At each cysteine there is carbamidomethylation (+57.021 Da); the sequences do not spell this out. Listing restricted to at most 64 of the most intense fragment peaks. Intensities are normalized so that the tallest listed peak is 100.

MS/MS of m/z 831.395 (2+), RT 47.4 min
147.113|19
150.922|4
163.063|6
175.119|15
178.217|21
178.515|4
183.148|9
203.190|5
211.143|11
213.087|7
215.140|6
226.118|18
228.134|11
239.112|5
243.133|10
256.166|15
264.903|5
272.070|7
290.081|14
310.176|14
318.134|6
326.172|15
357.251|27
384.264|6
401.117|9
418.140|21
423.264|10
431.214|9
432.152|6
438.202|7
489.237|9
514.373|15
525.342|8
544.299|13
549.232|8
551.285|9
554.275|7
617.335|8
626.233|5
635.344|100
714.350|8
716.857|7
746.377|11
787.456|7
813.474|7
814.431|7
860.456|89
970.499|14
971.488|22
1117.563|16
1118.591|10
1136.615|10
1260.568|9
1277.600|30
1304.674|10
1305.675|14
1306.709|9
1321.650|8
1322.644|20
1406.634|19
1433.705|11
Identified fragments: 147.113 y1 +K, 310.176 y2 +Y, 423.264 y3 +L, 635.344 y5 +PD, 860.456 y7 +PQ, 1117.563 y9 +EQ, 1277.600 y10 +C, 1406.634 y11 +E, 256.166 b3 +AAI, 617.335 y5-H2O, 746.377 y6-NH3, 970.499 y8-H2O, 971.488 y8-NH3, 1260.568 y10-NH3, 213.087 internal PD, 215.140 internal IE-CO, 226.118 internal QP, 243.133 internal IE, 272.070 internal EC-H2O, 290.081 internal EC, 326.172 internal PDL, 418.140 internal CEQ, 438.202 internal PQPD, 489.237 internal PDLY, 551.285 internal PQPDL, 714.350 internal PQPDLY
Candidate: AAIECEQPQPDLYK [near certain, 99%]
Calculated monoisotopic mass: 1660.7767 Da
Matched intensity: 60%
Backbone bonds with an ion: 8 of 13
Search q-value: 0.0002
Protein match: Phospholipid-transporting ATPase IG (ATP11C, Q8NB49)

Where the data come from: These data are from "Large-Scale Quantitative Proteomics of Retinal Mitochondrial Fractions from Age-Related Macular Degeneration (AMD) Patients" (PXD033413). Sample from Homo sapiens. Experimental condition: material: retinal pigment epithelium, organelle-enriched fraction; clinical group: no AMD (Minnesota Grading System stage 1). Protein digestion was performed with trypsin. The spectra were recorded on Orbitrap Fusion Lumos.